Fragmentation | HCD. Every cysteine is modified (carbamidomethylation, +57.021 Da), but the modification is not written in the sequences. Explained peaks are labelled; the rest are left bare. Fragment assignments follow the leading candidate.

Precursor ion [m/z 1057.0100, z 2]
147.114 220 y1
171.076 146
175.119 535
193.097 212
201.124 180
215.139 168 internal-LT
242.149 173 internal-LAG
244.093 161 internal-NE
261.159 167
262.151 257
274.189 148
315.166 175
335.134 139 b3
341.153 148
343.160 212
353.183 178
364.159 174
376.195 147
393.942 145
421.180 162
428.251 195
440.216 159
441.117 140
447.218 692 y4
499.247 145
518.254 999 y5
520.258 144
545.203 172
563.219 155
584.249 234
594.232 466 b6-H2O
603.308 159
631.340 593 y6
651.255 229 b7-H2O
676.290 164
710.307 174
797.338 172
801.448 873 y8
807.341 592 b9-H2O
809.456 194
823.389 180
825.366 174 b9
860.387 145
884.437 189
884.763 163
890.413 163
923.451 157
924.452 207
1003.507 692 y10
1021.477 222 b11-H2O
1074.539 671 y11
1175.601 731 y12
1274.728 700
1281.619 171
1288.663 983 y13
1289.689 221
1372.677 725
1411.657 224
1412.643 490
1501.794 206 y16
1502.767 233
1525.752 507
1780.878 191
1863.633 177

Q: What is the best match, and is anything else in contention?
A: (carb)-AYGGGYGGVLTASDGLLAGNEK
Confidence in the match: 99%

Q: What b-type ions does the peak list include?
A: b3 and b9.